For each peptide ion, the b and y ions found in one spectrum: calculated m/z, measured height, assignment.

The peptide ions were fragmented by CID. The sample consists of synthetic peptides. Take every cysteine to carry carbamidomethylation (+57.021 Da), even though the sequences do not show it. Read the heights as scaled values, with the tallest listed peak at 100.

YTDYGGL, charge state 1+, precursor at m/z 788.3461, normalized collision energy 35
BEGIN PEAKS
[246.1448,5] "y3"
[265.1183,4] "b2"
[380.1452,65] "b3"
[409.2082,32] "y4"
[524.2351,39] "y5"
[543.2086,63] "b4"
[600.2300,100] "b5"
[625.2828,5] "y6"
[657.2515,81] "b6"
END PEAKS

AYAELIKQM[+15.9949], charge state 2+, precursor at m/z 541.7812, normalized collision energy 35
BEGIN PEAKS
[166.0532,3] "y1"
[235.1077,22] "b2"
[294.1118,16] "y2"
[306.1448,15] "b3"
[389.2124,1] "y6(2+)"
[422.2068,100] "y3"
[424.7310,14] "y7(2+)"
[435.1874,23] "b4"
[459.2582,6] "b8(2+)"
[506.2626,4] "y8(2+)"
[535.2908,61] "y4"
[548.2715,22] "b5"
END PEAKS

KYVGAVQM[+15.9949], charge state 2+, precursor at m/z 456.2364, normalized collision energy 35
BEGIN PEAKS
[166.0532,33] "y1"
[292.1656,19] "b2"
[294.1118,47] "y2"
[373.7134,7] "b7(2+)"
[391.2340,61] "b3"
[393.1802,88] "y3"
[448.2554,38] "b4"
[464.2173,4] "y4"
[519.2925,100] "b5"
[521.2388,59] "y5"
[618.3610,84] "b6"
[620.3073,33] "y6"
[746.4196,72] "b7"
[783.3705,2] "y7"
END PEAKS

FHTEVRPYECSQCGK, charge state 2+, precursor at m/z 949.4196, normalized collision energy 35
BEGIN PEAKS
[285.1346,35] "b2"
[364.1649,40] "y3"
[386.1823,12] "b3"
[492.2235,5] "y4"
[515.2249,23] "b4"
[515.7589,9] "b8(2+)"
[579.2555,30] "y5"
[580.2802,7] "b9(2+)"
[614.2933,21] "b5"
[642.7766,2] "y10(2+)"
[660.2955,2] "b10(2+)"
[692.3109,14] "y11(2+)"
[703.8115,7] "b11(2+)"
[739.2862,63] "y6"
[756.8322,7] "y12(2+)"
[767.8408,19] "b12(2+)"
[770.3944,79] "b6"
[807.3560,95] "y13(2+)"
[847.8561,49] "b13(2+)"
[867.4471,21] "b7"
[868.3287,40] "y7"
[875.8854,23] "y14(2+)"
[876.3669,91] "b14(2+)"
[1030.5105,21] "b8"
[1031.3921,23] "y8"
[1128.4448,100] "y9"
[1159.5531,70] "b9"
[1284.5460,37] "y10"
[1319.5837,21] "b10"
[1383.6144,51] "y11"
[1406.6157,7] "b11"
[1512.6570,23] "y12"
[1534.6743,42] "b12"
[1613.7047,30] "y13"
END PEAKS

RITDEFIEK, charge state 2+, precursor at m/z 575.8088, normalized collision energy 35
BEGIN PEAKS
[243.6372,2] "b4(2+)"
[276.1554,20] "y2"
[371.2401,3] "b3"
[381.6927,2] "b6(2+)"
[389.2395,11] "y3"
[390.6924,3] "y6(2+)"
[438.2347,1] "b7(2+)"
[486.2671,100] "b4"
[502.7560,1] "b8(2+)"
[536.3079,25] "y4"
[615.3097,42] "b5"
[665.3505,66] "y5"
[762.3781,63] "b6"
[780.3774,2] "y6"
[875.4622,87] "b7"
[881.4251,3] "y7"
[994.5092,4] "y8"
[1004.5048,68] "b8"
END PEAKS